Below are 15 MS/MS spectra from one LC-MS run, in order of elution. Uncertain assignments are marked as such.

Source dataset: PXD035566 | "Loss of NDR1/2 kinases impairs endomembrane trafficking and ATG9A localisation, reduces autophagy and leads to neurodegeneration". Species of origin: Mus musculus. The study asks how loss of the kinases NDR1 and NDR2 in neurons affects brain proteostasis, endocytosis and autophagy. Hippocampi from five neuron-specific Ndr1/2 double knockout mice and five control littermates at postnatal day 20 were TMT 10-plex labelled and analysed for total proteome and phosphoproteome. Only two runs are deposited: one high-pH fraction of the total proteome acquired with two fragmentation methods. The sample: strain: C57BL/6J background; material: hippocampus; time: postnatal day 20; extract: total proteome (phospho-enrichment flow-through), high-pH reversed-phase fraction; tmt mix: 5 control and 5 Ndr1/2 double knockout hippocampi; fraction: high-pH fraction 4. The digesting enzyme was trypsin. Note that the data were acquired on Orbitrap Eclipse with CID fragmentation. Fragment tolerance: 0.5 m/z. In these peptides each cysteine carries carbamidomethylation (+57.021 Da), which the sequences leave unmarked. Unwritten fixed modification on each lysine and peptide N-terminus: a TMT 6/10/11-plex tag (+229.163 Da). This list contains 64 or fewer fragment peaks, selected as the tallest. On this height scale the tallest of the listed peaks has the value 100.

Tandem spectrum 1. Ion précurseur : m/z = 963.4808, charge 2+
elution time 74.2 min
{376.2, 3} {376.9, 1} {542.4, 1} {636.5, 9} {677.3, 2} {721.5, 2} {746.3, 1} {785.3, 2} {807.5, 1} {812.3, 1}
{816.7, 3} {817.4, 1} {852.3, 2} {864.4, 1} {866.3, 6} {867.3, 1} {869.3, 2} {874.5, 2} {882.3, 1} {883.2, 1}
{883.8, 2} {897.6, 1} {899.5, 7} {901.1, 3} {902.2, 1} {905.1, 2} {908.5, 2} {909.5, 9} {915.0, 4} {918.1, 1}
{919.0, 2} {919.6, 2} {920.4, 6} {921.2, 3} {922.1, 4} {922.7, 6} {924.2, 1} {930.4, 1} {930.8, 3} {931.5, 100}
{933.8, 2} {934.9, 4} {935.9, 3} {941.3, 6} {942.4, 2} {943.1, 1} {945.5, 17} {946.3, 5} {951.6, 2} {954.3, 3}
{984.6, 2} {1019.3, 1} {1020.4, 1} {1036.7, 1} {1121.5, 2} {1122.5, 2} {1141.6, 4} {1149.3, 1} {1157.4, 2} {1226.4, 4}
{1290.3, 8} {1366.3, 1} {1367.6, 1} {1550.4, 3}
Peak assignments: 376.2 = y1, 636.5 = y3, 1141.6 = y8, 785.3 = b5, 1290.3 = b10, 1550.4 = b12, 1157.4 = b9-H2O, 945.5 = a7, 954.3 = p-H2O²⁺
Peptide call: DM[Dioxidation]GGYSTTTDFIK [25%]; alternatively none of these [75%]

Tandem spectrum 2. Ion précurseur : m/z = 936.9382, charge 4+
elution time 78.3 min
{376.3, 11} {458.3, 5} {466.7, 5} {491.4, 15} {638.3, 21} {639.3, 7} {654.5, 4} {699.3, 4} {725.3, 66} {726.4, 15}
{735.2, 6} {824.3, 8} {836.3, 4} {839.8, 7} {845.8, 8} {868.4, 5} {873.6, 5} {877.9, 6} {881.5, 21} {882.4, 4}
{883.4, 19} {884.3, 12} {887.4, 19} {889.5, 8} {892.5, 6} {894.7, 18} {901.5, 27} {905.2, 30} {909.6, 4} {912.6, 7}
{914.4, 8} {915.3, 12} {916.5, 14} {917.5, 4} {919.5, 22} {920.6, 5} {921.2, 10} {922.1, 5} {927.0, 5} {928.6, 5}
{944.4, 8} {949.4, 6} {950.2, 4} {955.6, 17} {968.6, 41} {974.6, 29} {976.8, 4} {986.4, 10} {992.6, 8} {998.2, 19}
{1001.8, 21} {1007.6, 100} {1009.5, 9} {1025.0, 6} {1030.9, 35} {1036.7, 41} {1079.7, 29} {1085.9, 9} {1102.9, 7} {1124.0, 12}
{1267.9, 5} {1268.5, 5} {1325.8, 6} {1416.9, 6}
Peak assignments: 376.3 = y1, 491.4 = y2, 638.3 = y3, 725.3 = y4, 881.5 = y6, 968.6 = y7, 916.5 = b6, 1009.5 = b14²⁺, 845.8 = b19³⁺, 955.6 = b22³⁺, 974.6 = b23³⁺, 1007.6 = b24³⁺, 1085.9 = b26³⁺, 1124.0 = b27³⁺, 1036.7 = b25³⁺ or b15-NH3²⁺, 639.3 = y3 isotope, 726.4 = y4 isotope, 882.4 = y6 isotope, 917.5 = b6 isotope
Peptide call: MTVAHM[Oxidation]W[Dioxidation]FDNQIHEADTTENQSGVSFDK [15%]; alternatively M[Oxidation]TVAHMW[Dioxidation]FDNQIHEADTTENQSGVSFDK [15%]; alternatively none of these [70%]
The site of the modification is ambiguous.

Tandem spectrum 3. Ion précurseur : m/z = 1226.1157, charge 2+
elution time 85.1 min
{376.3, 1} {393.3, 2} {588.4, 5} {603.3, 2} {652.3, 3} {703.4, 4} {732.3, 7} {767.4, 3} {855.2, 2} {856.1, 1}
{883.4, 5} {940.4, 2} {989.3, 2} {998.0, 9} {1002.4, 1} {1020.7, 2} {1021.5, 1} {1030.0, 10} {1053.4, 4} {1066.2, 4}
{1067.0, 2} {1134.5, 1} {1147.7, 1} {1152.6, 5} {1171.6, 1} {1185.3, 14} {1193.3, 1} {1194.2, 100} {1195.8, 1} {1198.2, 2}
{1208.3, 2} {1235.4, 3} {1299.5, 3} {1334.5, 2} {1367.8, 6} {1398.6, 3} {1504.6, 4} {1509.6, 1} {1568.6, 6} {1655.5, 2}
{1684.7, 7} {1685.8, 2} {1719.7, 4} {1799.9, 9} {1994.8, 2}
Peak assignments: 376.3 = y1, 652.3 = y3, 767.4 = y4, 1299.5 = y8, 1719.7 = y12, 1030.0 = y15²⁺, 603.3 = b3, 732.3 = b4, 1152.6 = b8, 1367.8 = b10, 1684.7 = b12, 1799.9 = b13, 1685.8 = b12 isotope
Peptide call: YPIEHGIITNW[Oxidation]DDM[Oxidation]EK [75%]; alternatively none of these [25%]

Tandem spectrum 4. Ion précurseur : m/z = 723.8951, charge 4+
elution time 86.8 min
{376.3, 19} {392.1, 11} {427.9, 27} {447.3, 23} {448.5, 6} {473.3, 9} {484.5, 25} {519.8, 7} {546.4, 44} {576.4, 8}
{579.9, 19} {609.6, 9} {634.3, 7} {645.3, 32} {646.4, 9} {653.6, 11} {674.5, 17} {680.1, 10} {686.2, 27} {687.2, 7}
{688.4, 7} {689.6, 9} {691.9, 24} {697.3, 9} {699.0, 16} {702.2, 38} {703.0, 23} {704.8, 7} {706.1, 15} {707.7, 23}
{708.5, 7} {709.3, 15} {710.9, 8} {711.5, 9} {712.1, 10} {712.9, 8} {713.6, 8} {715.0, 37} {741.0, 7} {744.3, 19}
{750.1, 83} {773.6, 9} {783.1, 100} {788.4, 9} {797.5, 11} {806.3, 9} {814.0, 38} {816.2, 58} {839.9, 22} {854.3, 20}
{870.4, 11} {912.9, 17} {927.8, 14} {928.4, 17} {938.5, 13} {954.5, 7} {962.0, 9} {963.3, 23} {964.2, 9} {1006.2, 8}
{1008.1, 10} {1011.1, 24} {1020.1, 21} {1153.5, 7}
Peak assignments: 376.3 = y1, 447.3 = y2, 546.4 = y3, 645.3 = y4, 744.3 = y5, 814.0 = y12²⁺, 870.4 = y13²⁺, 928.4 = y14²⁺, 963.3 = y15²⁺, 1020.1 = y16²⁺, 686.2 = b4, 854.3 = b6, 519.8 = b8²⁺, 1153.5 = b9, 715.0 = b11²⁺, 750.1 = b18³⁺, 816.2 = b20³⁺, 839.9 = b21³⁺, 954.5 = y15-H2O²⁺, 783.1 = b19³⁺ or b5, 1011.1 = b16²⁺ or y16-H2O²⁺, 646.4 = y4 isotope, 687.2 = b4 isotope
Peptide call: NIDNPAIADIYTEHAH[Oxidation]QVVVAK [35%]; alternatively NIDNPAIADIYTEH[Oxidation]AHQVVVAK [30%]; alternatively none of these [35%]
The site of the modification is ambiguous.

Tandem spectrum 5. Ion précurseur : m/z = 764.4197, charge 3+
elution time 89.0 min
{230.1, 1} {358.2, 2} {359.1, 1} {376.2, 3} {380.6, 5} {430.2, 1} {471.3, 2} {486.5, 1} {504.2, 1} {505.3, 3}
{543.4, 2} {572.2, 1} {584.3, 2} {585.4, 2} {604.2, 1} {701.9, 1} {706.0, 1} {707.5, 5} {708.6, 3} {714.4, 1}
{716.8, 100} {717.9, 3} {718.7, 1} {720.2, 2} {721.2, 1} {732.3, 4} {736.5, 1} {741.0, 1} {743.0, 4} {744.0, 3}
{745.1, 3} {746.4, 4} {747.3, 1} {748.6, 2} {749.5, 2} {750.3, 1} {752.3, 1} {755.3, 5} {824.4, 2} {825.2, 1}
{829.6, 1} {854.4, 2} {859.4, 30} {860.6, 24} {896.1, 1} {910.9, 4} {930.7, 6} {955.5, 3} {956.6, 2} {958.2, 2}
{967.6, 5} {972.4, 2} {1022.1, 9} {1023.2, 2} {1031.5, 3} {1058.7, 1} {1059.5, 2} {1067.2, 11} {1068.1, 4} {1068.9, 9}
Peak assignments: 376.2 = y1, 505.3 = y2, 380.6 = y4²⁺, 716.8 = y10²⁺, 854.4 = y12²⁺, 910.9 = y13²⁺, 967.6 = y14²⁺, 859.4 = b5, 955.5 = y6-NH3
Peptide call: QLICDPSYIPDRVQ[Deamidated]K [95%]

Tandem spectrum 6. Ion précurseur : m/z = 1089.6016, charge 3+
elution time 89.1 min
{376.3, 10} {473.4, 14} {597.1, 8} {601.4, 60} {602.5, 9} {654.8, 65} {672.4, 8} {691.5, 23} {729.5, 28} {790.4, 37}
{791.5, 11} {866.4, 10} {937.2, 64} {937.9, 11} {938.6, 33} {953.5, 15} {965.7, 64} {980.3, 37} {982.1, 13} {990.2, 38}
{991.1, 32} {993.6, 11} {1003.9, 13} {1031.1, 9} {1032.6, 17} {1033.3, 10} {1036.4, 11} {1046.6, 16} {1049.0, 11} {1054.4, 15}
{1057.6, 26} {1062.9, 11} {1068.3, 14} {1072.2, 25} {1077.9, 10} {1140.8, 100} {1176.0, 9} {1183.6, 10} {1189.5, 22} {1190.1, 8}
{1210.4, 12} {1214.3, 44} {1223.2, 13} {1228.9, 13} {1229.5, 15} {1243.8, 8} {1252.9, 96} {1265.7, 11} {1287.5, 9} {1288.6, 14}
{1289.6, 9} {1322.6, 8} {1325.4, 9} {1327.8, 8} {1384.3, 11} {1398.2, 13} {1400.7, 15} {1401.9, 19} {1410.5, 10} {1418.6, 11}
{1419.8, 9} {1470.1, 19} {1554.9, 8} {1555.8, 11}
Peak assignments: 376.3 = y1, 473.4 = y2, 601.4 = y3, 1287.5 = y10, 980.3 = y16²⁺, 597.1 = b8²⁺, 654.8 = b9²⁺, 990.2 = b15²⁺, 1189.5 = b19²⁺, 602.5 = y3 isotope
Peptide call: NRPNRLIVDEAINEDNSVVSLSQPK at M+1 [75%]; alternatively none of these [25%]

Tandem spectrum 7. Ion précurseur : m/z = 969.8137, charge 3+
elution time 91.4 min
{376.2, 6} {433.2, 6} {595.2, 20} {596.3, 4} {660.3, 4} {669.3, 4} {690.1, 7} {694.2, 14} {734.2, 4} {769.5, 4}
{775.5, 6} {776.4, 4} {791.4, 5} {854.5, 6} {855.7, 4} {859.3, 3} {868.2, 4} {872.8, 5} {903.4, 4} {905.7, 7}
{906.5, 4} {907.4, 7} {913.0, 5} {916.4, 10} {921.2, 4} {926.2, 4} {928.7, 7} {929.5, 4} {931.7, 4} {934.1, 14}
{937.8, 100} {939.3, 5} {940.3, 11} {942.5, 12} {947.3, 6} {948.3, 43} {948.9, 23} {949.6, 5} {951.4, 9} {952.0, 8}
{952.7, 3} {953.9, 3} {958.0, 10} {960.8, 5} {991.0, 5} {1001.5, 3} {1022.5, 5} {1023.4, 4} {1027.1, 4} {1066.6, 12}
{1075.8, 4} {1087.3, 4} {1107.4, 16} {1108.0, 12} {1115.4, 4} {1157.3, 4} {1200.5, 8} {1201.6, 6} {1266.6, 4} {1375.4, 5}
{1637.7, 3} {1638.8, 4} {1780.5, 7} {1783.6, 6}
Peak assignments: -
Peptide call: unknown

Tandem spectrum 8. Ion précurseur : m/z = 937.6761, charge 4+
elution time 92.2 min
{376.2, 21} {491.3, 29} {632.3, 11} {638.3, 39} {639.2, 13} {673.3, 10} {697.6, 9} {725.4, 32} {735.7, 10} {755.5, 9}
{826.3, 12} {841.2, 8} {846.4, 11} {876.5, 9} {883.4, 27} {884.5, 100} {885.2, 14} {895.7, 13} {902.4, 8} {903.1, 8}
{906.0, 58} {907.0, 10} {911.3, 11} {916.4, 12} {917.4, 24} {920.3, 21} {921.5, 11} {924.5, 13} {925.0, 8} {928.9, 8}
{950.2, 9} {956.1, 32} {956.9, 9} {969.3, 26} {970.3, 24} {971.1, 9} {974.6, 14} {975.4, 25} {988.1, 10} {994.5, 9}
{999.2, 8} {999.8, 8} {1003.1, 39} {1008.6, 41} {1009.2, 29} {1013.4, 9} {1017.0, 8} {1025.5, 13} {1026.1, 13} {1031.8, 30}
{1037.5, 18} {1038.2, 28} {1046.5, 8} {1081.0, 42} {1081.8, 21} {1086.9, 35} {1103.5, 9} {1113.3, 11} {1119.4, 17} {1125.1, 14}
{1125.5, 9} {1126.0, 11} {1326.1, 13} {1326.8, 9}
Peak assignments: 376.2 = y1, 491.3 = y2, 638.3 = y3, 725.4 = y4, 826.3 = y5, 883.4 = y6, 999.2 = y16²⁺, 1119.4 = y18²⁺, 632.3 = b4, 916.4 = b6, 876.5 = b12²⁺, 884.5 = b20³⁺, 956.1 = b22³⁺, 1008.6 = b24³⁺, 1086.9 = b26³⁺, 639.2 = y3 isotope
Peptide call: MTVAHM[Oxidation]W[Dioxidation]FDNQIHEADTTEDQSGTSFDK [65%]; alternatively M[Oxidation]TVAHMW[Dioxidation]FDNQIHEADTTEDQSGTSFDK [10%]; alternatively MTVAH[Oxidation]MW[Dioxidation]FDNQIHEADTTEDQSGTSFDK [5%]; alternatively none of these [20%]
The site of the modification is ambiguous.

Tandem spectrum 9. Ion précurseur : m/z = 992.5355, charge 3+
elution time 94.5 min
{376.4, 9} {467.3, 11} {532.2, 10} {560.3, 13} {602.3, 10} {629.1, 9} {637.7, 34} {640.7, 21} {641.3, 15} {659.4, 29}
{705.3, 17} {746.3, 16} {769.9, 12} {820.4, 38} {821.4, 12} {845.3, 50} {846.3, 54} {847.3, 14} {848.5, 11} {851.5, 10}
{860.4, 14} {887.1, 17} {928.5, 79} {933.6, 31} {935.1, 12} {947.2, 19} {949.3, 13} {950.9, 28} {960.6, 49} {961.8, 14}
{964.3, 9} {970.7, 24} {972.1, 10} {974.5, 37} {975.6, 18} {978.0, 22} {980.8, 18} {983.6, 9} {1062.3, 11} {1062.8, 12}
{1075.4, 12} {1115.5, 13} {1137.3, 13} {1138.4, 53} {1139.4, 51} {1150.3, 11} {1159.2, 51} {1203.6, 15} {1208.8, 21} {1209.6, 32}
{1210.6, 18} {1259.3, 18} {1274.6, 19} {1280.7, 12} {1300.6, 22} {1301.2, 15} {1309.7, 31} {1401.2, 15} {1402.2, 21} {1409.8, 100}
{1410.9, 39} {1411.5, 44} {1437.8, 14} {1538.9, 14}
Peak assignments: 820.4 = y3, 933.6 = y4, 467.3 = y4²⁺, 1209.6 = y6, 1280.7 = y7, 1409.8 = y8, 1538.9 = y9, 769.9 = y9²⁺, 851.5 = y10²⁺, 887.1 = y11²⁺, 950.9 = y12²⁺, 1115.5 = y15²⁺, 1159.2 = y16²⁺, 1208.8 = y17²⁺, 1259.3 = y18²⁺, 1309.7 = y19²⁺, 560.3 = b3, 659.4 = b4, 746.3 = b5, 860.4 = b6, 1075.4 = b8, 1203.6 = b9, 1274.6 = b10, 637.7 = b10²⁺, 1437.8 = b11, 641.3 = b4-H2O, 532.2 = a3 or y5²⁺, 1300.6 = b19²⁺ or y19-H2O²⁺, 821.4 = y3 isotope, 1210.6 = y6 isotope, 1410.9 = y8 isotope
Peptide call: QTTVSNSQQAYQ[Deamidated]EAFEISKK [98%]

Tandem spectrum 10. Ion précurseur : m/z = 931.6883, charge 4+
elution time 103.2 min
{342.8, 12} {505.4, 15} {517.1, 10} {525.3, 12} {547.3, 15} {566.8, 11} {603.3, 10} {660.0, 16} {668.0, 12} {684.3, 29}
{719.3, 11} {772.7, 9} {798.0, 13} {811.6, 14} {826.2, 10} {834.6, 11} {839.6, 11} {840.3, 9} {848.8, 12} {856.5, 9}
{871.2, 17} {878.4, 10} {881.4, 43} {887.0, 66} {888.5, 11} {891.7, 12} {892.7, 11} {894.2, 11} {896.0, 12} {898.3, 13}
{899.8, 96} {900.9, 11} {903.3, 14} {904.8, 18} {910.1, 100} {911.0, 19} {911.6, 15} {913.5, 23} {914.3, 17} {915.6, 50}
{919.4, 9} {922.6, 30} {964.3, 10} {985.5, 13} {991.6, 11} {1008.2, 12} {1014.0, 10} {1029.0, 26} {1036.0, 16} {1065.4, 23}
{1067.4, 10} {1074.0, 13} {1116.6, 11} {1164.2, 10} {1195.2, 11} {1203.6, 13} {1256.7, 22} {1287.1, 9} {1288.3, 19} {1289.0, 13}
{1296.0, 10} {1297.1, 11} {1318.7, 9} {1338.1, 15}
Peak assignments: 505.4 = y2, 798.0 = y12²⁺, 964.3 = y15²⁺, 1029.0 = y16²⁺, 1203.6 = y19²⁺, 547.3 = b3, 684.3 = b4, 342.8 = b4²⁺, 566.8 = b7²⁺, 1318.7 = b9, 660.0 = b9²⁺, 834.6 = b12²⁺, 1065.4 = b16²⁺, 1287.1 = b20²⁺
Peptide call: AFVHWYVGEGM[Dioxidation]EEGEFSEAREDM[Oxidation]AALEK [85%]; alternatively none of these [15%]

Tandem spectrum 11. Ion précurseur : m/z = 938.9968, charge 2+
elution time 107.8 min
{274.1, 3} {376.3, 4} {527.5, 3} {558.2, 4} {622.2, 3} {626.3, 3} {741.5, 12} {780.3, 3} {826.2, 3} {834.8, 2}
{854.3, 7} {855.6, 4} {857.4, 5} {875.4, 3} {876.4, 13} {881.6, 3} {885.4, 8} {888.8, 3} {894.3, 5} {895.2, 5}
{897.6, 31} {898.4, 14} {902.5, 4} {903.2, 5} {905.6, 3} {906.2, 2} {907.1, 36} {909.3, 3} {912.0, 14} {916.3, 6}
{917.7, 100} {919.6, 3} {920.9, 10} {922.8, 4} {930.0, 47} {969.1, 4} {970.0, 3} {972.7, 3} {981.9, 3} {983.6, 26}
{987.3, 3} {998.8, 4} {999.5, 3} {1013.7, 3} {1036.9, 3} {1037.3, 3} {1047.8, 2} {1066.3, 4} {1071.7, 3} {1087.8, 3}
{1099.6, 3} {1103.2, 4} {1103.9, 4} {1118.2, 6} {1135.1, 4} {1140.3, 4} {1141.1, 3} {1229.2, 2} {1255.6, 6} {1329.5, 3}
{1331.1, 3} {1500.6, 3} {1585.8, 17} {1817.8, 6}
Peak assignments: -
Peptide call: not identified

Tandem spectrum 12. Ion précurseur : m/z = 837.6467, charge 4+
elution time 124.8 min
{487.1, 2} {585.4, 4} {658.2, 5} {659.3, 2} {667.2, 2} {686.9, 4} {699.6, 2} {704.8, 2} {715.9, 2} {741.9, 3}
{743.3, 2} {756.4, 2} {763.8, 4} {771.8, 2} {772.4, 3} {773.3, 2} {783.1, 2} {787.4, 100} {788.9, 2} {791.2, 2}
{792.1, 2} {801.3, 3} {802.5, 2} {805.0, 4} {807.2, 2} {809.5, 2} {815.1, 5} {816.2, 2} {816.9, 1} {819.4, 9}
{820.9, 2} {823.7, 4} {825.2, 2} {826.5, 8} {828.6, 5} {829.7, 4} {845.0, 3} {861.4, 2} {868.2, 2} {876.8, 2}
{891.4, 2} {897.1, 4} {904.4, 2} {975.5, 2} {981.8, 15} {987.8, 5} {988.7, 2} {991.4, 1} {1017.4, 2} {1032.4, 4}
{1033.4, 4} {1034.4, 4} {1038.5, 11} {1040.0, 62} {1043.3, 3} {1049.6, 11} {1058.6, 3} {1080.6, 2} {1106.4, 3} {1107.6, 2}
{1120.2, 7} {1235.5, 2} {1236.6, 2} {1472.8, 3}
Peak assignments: 1032.4 = y9, 585.4 = y10²⁺, 1106.4 = b7, 686.9 = b9²⁺, 1107.6 = b7 isotope
Peptide call: FWEVISDEHGIDP[Oxidation]TGSYHGDSDLQLER [30%]; alternatively FWEVISDEHGIDPTGSYH[Oxidation]GDSDLQLER [5%]; alternatively none of these [65%]
The site of the modification is ambiguous.

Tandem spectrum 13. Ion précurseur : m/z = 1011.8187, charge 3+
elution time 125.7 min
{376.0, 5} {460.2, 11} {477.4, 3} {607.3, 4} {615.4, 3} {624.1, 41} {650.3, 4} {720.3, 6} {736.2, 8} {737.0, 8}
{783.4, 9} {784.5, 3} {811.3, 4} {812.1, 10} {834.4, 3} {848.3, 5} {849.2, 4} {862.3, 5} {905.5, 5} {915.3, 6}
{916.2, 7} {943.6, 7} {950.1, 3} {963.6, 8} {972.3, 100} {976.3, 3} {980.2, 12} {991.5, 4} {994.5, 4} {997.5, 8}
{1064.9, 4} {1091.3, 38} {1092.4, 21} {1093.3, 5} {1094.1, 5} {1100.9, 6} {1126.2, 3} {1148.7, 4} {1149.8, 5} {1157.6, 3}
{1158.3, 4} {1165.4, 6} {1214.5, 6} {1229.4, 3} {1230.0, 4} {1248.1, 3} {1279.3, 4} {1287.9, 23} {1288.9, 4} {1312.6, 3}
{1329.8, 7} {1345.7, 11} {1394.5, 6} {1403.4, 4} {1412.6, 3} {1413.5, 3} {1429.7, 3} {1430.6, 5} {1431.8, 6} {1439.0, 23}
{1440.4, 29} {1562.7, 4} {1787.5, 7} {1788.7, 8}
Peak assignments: 376.0 = y1, 783.4 = y4, 624.1 = y7²⁺, 811.3 = y10²⁺, 1157.6 = y16²⁺, 1287.9 = y18²⁺, 460.2 = b2, 607.3 = b3, 720.3 = b4, 848.3 = b5, 976.3 = b6, 1091.3 = b7, 1412.6 = b10, 1787.5 = b13, 1126.2 = b16²⁺, 1248.1 = b18²⁺, 1329.8 = b19²⁺, 1394.5 = b10-H2O, 972.3 = b14²⁺ or y13²⁺, 784.5 = y4 isotope, 1092.4 = b7 isotope, 1413.5 = b10 isotope, 1788.7 = b13 isotope
Peptide call: DDFLQQN[Deamidated]GYTPYDRFCPFYK [98%]

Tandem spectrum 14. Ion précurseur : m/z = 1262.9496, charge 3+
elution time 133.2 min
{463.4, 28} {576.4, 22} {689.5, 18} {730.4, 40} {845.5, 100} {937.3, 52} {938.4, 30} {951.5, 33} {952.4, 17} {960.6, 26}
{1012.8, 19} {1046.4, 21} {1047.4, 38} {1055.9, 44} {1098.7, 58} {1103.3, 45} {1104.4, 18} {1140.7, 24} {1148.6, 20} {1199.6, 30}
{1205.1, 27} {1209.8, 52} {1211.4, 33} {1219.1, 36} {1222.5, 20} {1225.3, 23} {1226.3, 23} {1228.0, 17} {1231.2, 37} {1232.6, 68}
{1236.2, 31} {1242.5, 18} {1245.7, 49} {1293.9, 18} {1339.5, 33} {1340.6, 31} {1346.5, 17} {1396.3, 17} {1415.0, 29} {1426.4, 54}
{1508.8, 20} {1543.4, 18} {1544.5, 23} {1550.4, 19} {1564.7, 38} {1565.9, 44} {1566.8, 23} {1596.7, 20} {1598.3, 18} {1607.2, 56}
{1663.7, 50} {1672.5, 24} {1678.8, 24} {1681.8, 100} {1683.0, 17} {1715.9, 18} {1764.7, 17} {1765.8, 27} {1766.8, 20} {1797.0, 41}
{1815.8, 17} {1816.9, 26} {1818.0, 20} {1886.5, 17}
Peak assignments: 463.4 = y2, 576.4 = y3, 689.5 = y4, 960.6 = y7, 1148.6 = y9, 1564.7 = y15, 1764.7 = y17, 951.5 = y18²⁺, 1607.2 = y29²⁺, 937.3 = b6, 1339.5 = b9, 1396.3 = b10, 1543.4 = b11, 1055.9 = b16²⁺, 1140.7 = b18²⁺, 1046.4 = b16-H2O²⁺, 938.4 = b6 isotope, 1340.6 = b9 isotope, 1565.9 = y15 isotope
Peptide call: ESESCDCLQ[Deamidated]GFQLTHSLGGGTGSGMGTLLISK [50%]; alternatively ESESCDCLQGFQ[Deamidated]LTHSLGGGTGSGMGTLLISK [15%]; alternatively none of these [35%]
The site of the modification is ambiguous.

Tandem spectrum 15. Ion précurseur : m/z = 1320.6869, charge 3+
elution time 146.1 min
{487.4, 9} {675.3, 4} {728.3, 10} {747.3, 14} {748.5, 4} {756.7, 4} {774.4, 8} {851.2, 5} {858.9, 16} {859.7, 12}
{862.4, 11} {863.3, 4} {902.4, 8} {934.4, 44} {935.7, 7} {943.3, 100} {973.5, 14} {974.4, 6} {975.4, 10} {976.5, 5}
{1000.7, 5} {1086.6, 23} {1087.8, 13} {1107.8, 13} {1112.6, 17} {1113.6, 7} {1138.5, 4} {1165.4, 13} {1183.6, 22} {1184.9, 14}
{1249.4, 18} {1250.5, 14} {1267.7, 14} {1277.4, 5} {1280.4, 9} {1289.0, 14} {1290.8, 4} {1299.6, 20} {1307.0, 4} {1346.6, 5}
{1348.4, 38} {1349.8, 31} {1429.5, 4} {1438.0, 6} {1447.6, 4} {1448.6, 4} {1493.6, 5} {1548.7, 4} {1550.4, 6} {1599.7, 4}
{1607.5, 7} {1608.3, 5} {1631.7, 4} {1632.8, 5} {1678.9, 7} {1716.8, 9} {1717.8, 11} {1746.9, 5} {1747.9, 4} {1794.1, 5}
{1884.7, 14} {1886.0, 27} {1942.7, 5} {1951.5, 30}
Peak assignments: -
Peptide call: no confident match